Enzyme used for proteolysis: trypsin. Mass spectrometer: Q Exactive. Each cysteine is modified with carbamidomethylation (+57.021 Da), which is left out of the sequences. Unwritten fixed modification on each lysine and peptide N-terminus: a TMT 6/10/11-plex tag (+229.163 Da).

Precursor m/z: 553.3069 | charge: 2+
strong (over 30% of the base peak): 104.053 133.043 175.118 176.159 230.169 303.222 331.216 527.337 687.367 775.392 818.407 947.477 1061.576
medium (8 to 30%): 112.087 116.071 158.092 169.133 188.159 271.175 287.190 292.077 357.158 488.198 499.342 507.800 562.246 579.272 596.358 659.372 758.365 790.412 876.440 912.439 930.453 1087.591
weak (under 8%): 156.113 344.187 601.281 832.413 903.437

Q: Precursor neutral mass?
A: A neutral mass of 1104.599 Da follows from (m/z − 1.00728) × 2.

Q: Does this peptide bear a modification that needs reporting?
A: Nope.

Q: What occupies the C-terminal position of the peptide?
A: Residue: arginine (R).

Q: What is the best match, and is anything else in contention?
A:
1. TPVCMLR	very high, 98%

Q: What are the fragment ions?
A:
175.118 → y1
775.392 → y6
230.169 → intact tag
331.216 → b1
687.367 → b4
303.222 → a1
527.337 → b3
818.407 → b5
104.053 → immonium M
133.043 → immonium C(cam)
357.158 → internal-PVC
158.092 → y1-NH3
271.175 → y2-NH3
790.412 → a5
758.365 → y6-NH3
499.342 → a3
488.198 → internal-PVCM
112.087 → immonium R-NH3
292.077 → internal-CM
579.272 → y4
562.246 → y4-NH3
659.372 → a4
601.281 → internal-PVCML

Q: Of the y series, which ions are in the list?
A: y1, y4 and y6.

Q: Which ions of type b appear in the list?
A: b1, b3, b4 and b5.

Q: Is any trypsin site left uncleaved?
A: Count: 0.

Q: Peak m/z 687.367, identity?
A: The ion b4 gives the peak at m/z 687.367; it corresponds to the first 4 residues (TPVC), charge 1+.